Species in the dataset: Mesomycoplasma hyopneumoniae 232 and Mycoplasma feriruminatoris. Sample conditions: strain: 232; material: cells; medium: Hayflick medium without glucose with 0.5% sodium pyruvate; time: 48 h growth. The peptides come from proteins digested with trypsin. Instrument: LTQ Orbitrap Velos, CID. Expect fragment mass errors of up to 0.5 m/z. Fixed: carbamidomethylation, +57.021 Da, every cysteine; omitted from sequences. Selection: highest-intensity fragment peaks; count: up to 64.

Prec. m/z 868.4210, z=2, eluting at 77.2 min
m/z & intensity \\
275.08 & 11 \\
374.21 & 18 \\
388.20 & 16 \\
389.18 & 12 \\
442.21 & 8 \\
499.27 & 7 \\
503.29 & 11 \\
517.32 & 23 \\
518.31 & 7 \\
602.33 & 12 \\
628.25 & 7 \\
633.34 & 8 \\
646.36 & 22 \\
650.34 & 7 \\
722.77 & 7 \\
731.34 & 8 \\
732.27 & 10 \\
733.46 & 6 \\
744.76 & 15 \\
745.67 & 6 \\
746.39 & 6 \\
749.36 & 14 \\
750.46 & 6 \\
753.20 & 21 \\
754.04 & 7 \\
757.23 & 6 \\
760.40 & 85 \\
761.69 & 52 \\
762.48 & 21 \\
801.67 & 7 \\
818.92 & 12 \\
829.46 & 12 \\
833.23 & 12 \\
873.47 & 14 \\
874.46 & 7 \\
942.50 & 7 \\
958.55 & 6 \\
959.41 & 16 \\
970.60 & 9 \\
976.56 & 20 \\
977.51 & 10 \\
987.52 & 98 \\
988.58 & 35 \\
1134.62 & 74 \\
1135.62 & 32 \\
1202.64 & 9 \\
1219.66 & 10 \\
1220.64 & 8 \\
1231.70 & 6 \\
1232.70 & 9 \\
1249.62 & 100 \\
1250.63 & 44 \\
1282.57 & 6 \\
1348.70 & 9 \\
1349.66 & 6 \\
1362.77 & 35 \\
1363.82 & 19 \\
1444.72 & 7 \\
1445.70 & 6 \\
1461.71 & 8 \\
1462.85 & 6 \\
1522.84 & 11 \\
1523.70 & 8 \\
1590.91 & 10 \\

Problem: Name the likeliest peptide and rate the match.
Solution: VNCLDFNLNEEIQK
Confidence: very high
Not ruled out: none

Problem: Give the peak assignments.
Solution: 275.08: y2, 374.21: b3, 388.20: y3, 499.27: y4-H2O, 517.32: y4, 518.31: y4 M+1, 602.33: b5, 646.36: y5, 731.34: b6-H2O, 732.27: b6-NH3, 733.46: b6-NH3 M+1, 749.36: b6, 750.46: b6 M+1, 760.40: y6, 761.69: y12++, 818.92: y13++, 873.47: y7, 874.46: y7 M+1, 958.55: b8-H2O, 959.41: b8-NH3, 970.60: y8-NH3, 976.56: b8, 977.51: b8 M+1, 987.52: y8, 988.58: y8 M+1, 1134.62: y9, 1135.62: y9 M+1, 1219.66: b10, 1220.64: b10 M+1, 1231.70: y10-H2O, 1232.70: y10-NH3, 1249.62: y10, 1250.63: y10 M+1, 1348.70: b11, 1349.66: b11 M+1, 1362.77: y11, 1363.82: y11 M+1, 1444.72: b12-NH3, 1445.70: b12-NH3 M+1, 1461.71: b12, 1462.85: b12 M+1, 1522.84: y12, 1523.70: y12 M+1